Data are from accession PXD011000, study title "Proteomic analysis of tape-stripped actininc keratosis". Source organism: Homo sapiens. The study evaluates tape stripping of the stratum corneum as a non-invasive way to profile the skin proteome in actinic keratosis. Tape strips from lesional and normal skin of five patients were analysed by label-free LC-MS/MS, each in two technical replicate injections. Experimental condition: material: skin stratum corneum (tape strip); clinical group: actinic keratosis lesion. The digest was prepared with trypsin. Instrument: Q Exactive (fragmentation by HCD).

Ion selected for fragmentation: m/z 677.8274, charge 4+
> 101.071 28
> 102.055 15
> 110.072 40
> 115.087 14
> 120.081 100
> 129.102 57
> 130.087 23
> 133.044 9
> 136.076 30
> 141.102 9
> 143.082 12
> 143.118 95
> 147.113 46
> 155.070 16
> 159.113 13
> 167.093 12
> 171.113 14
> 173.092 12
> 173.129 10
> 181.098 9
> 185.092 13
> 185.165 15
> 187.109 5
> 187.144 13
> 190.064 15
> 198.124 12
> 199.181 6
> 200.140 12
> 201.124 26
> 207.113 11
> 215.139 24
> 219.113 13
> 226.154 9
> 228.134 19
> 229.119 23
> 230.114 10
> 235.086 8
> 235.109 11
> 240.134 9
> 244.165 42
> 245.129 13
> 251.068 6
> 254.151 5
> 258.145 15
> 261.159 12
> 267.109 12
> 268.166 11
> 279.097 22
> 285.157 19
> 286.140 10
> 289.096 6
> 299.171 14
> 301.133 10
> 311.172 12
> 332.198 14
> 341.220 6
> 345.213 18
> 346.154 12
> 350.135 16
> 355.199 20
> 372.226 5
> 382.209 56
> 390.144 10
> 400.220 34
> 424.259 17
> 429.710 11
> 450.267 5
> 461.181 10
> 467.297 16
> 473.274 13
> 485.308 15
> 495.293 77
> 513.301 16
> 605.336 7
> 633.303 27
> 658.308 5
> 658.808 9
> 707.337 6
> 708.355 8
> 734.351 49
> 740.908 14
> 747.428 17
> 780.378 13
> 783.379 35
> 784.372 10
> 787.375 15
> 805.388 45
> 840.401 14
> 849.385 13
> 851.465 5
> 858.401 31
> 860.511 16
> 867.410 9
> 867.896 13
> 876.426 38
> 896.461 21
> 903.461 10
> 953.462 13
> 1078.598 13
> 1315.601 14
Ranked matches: {"(cam)-C(cam)KDLNTFLHEPFSSVAATC(cam)QTPK": "75%"}
Measured neutral mass: 2707.280 Da
Fragment ions:
immonium Q 101.07
immonium E 102.06
immonium H 110.07
immonium F 120.08
y1-H2O 129.10
y1-NH3 130.09
immonium C(cam) 133.04
y1 147.11
a1 190.06
y2-H2O 226.15
y4-H2O²⁺ 228.13
int. SVA-H2O 240.13
y2 244.17
int. SVA 258.15
y3 345.21
b2 346.15
int. TC(cam)Q 390.14
y8-H2O²⁺ 429.71
b3 461.18
y4 473.27
y5 633.30
b10²⁺ 658.31
y6 734.35
b12²⁺ 780.38
y7-H2O 787.38
y7 805.39
b14²⁺ 867.41
y8 876.43
b10 1315.60